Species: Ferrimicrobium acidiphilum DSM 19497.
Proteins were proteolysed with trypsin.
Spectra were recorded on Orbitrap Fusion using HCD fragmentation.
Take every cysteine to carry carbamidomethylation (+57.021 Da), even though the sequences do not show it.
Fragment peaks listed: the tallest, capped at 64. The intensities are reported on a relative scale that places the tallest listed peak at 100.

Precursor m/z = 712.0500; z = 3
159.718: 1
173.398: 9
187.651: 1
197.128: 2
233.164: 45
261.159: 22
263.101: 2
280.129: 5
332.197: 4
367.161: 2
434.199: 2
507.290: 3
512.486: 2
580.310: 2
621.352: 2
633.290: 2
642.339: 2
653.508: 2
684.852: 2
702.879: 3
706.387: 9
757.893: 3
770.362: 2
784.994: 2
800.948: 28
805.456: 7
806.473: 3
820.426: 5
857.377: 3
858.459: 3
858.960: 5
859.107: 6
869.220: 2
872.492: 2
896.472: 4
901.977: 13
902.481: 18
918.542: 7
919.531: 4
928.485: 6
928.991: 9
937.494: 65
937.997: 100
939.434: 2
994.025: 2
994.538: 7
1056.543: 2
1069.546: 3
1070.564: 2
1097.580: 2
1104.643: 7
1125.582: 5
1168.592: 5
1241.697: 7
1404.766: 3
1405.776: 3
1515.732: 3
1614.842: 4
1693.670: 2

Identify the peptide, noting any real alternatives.
FIASDPVYHSVLVAQFVNK
Confidence in the match: 0.99

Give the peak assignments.
197.128 (internal-PV), 233.164 (a2), 261.159 (b2), 332.197 (b3), 507.290 (y4), 621.352 (y11 2+), 702.879 (y12 2+), 706.387 (y6), 800.948 (y14 2+), 805.456 (y7), 858.459 (y15 2+), 858.960 (y15 2+ 13C), 901.977 (y16 2+), 902.481 (y16 2+ 13C), 918.542 (y8), 928.485 (b17-H2O 2+), 928.991 (b17-NH3 2+), 937.494 (b17 2+), 937.997 (b17 2+ 13C), 994.025 (y18 2+), 1104.643 (y10), 1241.697 (y11), 1404.766 (y12), 1405.776 (y12 13C)

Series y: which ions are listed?
y4, y6, y7, y8, y10, y11, y12, y14, y15, y16 and y18.

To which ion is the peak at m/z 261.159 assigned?
The m/z 261.159 peak is b2, meaning the first 2 residues (FI), charge 1+.